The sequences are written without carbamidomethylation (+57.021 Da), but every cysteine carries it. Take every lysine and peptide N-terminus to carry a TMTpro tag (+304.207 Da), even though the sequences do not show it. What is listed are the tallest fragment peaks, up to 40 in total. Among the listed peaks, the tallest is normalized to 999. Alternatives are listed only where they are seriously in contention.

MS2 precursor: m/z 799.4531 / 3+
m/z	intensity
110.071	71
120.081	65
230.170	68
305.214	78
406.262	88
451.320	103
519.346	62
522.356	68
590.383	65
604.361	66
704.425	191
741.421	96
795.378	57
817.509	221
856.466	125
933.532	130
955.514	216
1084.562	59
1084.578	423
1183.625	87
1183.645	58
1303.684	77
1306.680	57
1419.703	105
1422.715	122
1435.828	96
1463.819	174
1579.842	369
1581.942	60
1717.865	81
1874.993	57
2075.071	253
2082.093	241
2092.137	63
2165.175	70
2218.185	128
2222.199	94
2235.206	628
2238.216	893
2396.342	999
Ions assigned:
m/z 451.320: y1 +K
m/z 522.356: y2 +A
m/z 933.532: y6
m/z 1084.562: y7 +E[Cation:Na]
m/z 1183.625: y8 +V
m/z 1579.842: y11 +PWI
m/z 406.262: b1 +T
m/z 519.346: b2 +L
m/z 590.383: b3 +A
m/z 704.425: b4 +N
m/z 817.509: b5 +L
m/z 1463.819: b10
m/z 1874.993: b14
m/z 1435.828: a10
m/z 2396.342: parent
m/z 305.214: cleaved tag
Sequence: TLANLPWIVEPGQEAK with a sodium ion in place of a proton (+21.982 Da) (unlocalised) (prob. 90%)
Protein match: Ankyrin repeat and sterile alpha motif domain-containing protein 1B (Anks1b, P0C6S7)
Position in protein: 1233-1248
Species: Rattus norvegicus

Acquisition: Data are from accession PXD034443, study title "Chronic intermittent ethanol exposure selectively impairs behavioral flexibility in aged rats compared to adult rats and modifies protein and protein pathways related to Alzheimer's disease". Origin (species): Rattus norvegicus. Recorded for this sample: material: hippocampus; time: aged (70 weeks old at start); tmt mix: ethanol gavage and water gavage rats; fraction: 11. Enzymatic digestion was performed using trypsin. Instrument | Q Exactive HF.